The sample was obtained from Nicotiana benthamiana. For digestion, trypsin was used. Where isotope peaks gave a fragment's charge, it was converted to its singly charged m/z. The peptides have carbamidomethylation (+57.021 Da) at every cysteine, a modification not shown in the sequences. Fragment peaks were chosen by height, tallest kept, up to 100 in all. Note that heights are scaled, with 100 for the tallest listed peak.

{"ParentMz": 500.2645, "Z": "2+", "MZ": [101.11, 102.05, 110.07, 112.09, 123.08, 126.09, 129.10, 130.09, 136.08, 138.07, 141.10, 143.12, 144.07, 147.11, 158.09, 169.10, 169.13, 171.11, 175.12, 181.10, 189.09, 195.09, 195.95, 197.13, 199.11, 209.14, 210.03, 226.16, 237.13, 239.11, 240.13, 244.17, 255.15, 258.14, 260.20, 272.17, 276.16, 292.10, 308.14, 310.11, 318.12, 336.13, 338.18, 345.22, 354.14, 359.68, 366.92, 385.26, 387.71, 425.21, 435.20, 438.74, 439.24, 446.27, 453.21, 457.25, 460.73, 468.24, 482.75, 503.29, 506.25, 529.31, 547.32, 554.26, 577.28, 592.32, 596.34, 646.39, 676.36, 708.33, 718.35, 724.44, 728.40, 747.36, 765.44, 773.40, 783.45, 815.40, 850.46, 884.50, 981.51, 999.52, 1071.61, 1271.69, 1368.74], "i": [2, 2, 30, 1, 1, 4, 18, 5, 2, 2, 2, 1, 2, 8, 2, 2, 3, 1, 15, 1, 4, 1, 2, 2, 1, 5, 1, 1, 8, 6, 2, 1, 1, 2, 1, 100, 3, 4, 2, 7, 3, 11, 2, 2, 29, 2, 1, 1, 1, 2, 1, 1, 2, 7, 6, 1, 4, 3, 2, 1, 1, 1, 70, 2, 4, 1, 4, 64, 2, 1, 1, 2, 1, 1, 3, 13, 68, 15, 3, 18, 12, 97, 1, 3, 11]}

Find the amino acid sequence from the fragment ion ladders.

With m/z 500.2645 and charge 2+, the precursor has a neutral mass of 998.514 Da.

In the y series, reading runs from the C-terminus and begins at water plus a proton (19.018):
y1 175.12: +156.10 = R
y3 345.22: +170.10 = perhaps A + V, or G + L/I (order unknown)
y4 446.27: +101.05 = T
y5 547.32: +101.05 = T
y6 646.39: +99.07 = V
y7 783.45: +137.06 = H
y8 884.50: +101.05 = T
From the end of the y ladder to the whole peptide (MH+): 115.02 = D

b series, read from the N-terminus, starting from a proton (1.007):
b(n) 354.14: +353.13 = a gap (residues unknown)
b(n) 453.21: +99.07 = V
b(n) 554.26: +101.05 = T

Result: DTHVTT<gap 170.10>R, incomplete where a mass is shown.

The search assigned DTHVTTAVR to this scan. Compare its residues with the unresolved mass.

AV weighs 170.106, for the gap of 170.10.
The peptide's calculated mass is 998.515 Da.

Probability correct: 0.99
Peaks accounted for:
999.52 prec
547.32 y5
783.45 y7
646.39 y6
110.07 imm(H)
354.14 b3
884.50 y8
175.12 y1
336.13 b3-H2O
237.13 HV internal
446.27 y4
453.21 b4
239.11 TH internal
209.14 HV-CO internal
189.09 a2
765.44 y7-H2O
158.09 y1-NH3
425.21 a4
345.22 y3
554.26 b5
338.18 THV internal
112.09 imm(R-NH3)
708.33 b7-H2O
143.12 AV-CO internal
171.11 AV internal
435.20 b4-H2O
529.31 y5-H2O